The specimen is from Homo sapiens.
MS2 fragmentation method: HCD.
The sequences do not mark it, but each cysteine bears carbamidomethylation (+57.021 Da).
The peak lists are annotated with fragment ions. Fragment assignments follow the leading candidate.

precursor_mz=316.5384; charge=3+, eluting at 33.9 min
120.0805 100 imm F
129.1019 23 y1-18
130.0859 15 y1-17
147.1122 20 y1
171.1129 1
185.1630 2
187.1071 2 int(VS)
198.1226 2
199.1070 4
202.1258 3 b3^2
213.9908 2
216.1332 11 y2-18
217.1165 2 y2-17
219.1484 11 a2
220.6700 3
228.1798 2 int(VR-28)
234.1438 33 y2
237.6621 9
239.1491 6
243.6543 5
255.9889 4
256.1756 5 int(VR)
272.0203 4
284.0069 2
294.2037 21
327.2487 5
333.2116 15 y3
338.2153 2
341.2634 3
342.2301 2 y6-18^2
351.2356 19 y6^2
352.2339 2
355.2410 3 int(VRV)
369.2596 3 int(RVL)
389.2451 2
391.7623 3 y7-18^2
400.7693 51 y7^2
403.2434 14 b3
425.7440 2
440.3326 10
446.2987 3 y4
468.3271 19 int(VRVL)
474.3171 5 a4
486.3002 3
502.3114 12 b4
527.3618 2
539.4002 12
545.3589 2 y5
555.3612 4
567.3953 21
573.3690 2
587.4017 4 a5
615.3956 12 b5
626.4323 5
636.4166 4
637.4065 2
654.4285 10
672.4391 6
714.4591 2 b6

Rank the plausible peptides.
FVRVLVSK, probability 0.99